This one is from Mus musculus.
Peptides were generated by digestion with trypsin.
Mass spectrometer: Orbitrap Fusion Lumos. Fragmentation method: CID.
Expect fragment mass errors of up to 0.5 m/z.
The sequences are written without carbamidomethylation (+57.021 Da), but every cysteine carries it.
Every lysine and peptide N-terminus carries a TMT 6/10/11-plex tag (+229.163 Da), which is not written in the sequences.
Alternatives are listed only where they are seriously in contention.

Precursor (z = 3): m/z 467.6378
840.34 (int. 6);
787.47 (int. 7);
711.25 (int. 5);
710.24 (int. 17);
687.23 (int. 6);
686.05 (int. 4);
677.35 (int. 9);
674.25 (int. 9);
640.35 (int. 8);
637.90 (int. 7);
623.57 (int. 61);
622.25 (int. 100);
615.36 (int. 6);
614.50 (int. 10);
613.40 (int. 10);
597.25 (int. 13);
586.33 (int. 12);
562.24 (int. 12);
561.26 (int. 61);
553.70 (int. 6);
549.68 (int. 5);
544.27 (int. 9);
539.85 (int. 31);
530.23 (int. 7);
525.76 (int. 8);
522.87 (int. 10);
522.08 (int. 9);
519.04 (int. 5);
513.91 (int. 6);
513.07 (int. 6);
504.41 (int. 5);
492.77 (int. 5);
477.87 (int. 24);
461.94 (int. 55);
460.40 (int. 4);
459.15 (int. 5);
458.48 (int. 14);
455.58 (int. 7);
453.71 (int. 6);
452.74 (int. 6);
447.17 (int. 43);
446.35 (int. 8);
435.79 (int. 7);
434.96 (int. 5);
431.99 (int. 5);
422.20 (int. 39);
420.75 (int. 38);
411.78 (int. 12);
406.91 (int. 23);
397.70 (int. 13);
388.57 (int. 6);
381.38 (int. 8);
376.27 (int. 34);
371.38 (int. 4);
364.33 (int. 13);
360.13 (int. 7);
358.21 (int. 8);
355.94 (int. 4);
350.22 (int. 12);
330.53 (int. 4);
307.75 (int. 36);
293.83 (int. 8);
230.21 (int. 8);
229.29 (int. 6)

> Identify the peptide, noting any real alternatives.
1) RVELLNAK (99%)

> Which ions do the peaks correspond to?
561.26 y3, 461.94 p-H2O+++, 447.17 y2, 420.75 b5++, 307.75 b3++, 376.27 y1, 477.87 b6++, 597.25 b3-NH3, 364.33 b4++, 411.78 b5-H2O++, 586.33 a3, 562.24 y3 isotope, 544.27 y3-NH3, 674.25 y4, 787.47 y5

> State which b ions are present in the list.
b3, b4, b5 and b6.